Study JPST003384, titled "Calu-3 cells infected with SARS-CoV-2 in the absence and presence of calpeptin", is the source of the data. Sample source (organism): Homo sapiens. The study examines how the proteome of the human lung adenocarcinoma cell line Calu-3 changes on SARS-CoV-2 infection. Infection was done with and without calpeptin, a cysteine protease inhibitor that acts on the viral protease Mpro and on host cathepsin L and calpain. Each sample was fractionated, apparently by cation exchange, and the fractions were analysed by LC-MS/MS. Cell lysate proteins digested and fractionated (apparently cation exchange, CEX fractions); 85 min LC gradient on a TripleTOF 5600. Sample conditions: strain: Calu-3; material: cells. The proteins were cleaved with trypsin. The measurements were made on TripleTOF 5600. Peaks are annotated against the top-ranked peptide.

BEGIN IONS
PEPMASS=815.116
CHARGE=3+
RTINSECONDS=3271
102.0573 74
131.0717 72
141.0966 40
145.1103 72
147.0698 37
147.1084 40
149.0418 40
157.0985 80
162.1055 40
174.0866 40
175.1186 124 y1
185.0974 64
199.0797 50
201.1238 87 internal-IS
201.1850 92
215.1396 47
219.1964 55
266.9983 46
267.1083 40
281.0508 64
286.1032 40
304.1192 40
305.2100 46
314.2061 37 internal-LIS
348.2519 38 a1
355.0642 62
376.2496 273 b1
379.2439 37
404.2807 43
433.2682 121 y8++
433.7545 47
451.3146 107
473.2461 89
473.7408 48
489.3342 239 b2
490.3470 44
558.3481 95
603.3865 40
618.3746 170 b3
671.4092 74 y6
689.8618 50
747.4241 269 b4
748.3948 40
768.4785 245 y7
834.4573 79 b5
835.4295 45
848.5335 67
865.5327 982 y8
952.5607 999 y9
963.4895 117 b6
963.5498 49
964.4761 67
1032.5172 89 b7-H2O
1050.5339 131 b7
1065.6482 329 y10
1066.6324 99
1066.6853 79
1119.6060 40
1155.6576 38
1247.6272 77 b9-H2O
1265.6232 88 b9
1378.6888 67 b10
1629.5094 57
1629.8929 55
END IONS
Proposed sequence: [+304.2054]-ALEESESSQLISPPLAQAIR
Est. probability: 99%
Next best: nothing close
PTMs: an iTRAQ 8-plex tag on the N-terminus | Calculated monoisotopic mass: 2442.3273 Da | Bond coverage: 14 of 19 | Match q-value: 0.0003 | Observed mass: 2442.326 Da | Residues whose order the peaks leave open: S8-Q9, L15-I19